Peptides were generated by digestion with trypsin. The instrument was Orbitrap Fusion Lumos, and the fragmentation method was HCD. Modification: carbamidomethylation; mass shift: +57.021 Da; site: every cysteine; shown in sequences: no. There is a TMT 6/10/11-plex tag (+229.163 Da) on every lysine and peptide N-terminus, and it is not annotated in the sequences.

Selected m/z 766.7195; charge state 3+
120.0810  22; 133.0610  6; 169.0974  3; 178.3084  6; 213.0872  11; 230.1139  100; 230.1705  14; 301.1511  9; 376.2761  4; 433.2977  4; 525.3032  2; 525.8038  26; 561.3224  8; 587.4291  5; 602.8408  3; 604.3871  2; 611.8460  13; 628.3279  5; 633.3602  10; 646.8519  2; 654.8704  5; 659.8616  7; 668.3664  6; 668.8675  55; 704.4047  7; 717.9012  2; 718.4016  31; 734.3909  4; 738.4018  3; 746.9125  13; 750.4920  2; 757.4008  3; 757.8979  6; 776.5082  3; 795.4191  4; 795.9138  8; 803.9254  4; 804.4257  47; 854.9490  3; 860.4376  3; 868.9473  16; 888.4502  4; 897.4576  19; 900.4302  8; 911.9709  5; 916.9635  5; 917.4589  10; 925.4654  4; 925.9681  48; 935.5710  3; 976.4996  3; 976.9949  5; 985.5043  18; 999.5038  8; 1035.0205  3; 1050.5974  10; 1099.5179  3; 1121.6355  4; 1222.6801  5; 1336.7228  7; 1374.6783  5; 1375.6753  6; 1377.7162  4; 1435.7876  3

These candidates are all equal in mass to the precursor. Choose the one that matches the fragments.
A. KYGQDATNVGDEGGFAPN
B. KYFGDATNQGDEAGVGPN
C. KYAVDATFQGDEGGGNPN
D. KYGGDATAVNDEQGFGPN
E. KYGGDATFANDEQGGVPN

Candidate A, KYGQDATNVGDEGGFAPN. Compare the matched b and y ions: 23 for A, 5 for B, 5 for C, 11 for D and 8 for E.

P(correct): 99%
Explained peaks: 120.0810: imm. F, 133.0610: y1, 169.0974: int. AP, 213.0872: y2-NH3, 230.1139: y2, 230.1705: tag ion, 301.1511: y3, 525.8038: b5++, 561.3224: b6++, 587.4291: b1, 602.8408: b7-H2O++, 611.8460: b7++, 659.8616: b8-H2O++, 668.8675: b8++, 718.4016: b9++, 738.4018: b10-NH3++, 746.9125: b10++, 750.4920: b2, 795.4191: b11-H2O++, 795.9138: b11-NH3++, 804.4257: b11++, 860.4376: b12-NH3++, 868.9473: b12++, 888.4502: b13-H2O++, 897.4576: b13++, 916.9635: b14-H2O++, 917.4589: b14-NH3++, 925.9681: b14++, 935.5710: b4, 999.5038: b15++, 1035.0205: b16++, 1050.5974: b5, 1121.6355: b6, 1222.6801: b7, 1336.7228: b8, 1435.7876: b9